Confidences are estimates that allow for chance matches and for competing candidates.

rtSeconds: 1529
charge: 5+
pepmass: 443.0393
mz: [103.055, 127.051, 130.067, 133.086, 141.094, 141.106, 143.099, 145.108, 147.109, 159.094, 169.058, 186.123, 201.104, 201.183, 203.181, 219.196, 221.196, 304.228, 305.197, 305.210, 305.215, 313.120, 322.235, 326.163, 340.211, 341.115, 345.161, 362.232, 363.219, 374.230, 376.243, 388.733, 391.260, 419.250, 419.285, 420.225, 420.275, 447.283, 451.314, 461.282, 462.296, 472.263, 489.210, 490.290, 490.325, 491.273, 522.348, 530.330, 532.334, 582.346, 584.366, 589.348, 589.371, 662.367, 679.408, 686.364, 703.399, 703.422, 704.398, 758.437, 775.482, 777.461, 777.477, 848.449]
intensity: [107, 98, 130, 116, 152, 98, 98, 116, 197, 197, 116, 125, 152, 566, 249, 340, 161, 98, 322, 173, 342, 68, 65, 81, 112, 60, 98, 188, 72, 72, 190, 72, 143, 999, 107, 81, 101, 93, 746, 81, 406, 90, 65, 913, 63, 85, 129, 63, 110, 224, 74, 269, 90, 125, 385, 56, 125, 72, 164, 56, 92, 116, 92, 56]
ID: [iTRAQ8plex]-NAVNVGDEGGFAPPMK[iTRAQ8plex] (confident)
Modifications: an iTRAQ 8-plex tag on the N-terminus and an iTRAQ 8-plex tag on K16 | Chemical formula: C83[13C]14H155N25[15N]2O29S | Explained intensity: 39% | Cleavages seen: 7 of 15 | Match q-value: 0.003 | From protein: Enolase (eno, A0A097QRX4) | Taxon: Thermococcus eurythermalis | Precursor neutral mass: 2210.160 Da | Residues the ladder does not order: V3-N4, V5-A12
Peak annotations: 305.210 tag ion; 340.211 y(3)++; 388.733 y(4)++; 391.260 a(1); 419.250 b(1); 451.314 y(1); 462.296 a(2); 490.290 b(2); 582.346 y(2); 679.408 y(3); 686.364 b(4)-NH3; 703.399 b(4)

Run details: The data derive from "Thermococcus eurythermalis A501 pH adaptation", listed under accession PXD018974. Organism: Thermococcus eurythermalis. Recorded for this sample: strain: A501; material: cells; medium: Thermococcales rich medium; time: mid-exponential phase; mixed conditions: pH 4, pH 7 (control), pH 9; genome: CP008887-CP008888. Cleavage enzyme: trypsin. Spectra were acquired on TripleTOF 5600.